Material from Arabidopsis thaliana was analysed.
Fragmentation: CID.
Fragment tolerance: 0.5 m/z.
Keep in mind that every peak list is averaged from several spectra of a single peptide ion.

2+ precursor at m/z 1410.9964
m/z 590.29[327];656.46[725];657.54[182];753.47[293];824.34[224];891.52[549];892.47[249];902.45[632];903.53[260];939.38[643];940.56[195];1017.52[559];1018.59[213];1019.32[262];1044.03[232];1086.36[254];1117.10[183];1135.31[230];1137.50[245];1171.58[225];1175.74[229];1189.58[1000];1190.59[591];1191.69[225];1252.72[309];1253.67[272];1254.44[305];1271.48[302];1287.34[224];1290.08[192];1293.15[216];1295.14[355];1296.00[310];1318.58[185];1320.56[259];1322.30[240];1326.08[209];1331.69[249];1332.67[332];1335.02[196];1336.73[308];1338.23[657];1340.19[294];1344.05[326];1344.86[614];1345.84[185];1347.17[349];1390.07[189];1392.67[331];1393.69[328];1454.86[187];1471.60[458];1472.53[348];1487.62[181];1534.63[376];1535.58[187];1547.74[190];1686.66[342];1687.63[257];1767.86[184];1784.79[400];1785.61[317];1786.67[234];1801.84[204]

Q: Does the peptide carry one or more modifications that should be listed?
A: Yes, the following: dimethylation on the N-terminus, phosphorylation on S9 and phosphorylation on S12.

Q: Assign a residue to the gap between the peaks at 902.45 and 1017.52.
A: With a residue mass of 115.03, aspartate (D) matches the gap of 115.07.

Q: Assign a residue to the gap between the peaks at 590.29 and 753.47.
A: With a residue mass of 163.06, tyrosine (Y) matches the gap of 163.18.

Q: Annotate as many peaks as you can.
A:
590.29 → b_5
656.46 → y_6
657.54 → y_6 isotope
753.47 → b_6
902.45 → y_8
903.53 → y_8 isotope
1017.52 → y_9
1018.59 → y_9 isotope
1137.50 → b_10-H3PO4
1171.58 → y_11-H2O
1189.58 → y_11
1190.59 → y_11 isotope
1252.72 → b_11-H3PO4
1253.67 → b_11-H3PO4 isotope
1331.69 → y_23-H2O 2+
1332.67 → b_11-H2O
1471.60 → y_13
1472.53 → y_13 isotope
1534.63 → b_13-H3PO4
1535.58 → b_13-H3PO4 isotope
1784.79 → y_16-H3PO4
1785.61 → y_16-H3PO4 isotope

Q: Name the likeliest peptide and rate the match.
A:
1. [+28.0313]-IFSDVYADS[+79.9663]EDS[+79.9663]DGDDMDAESHGR (prob. 99%)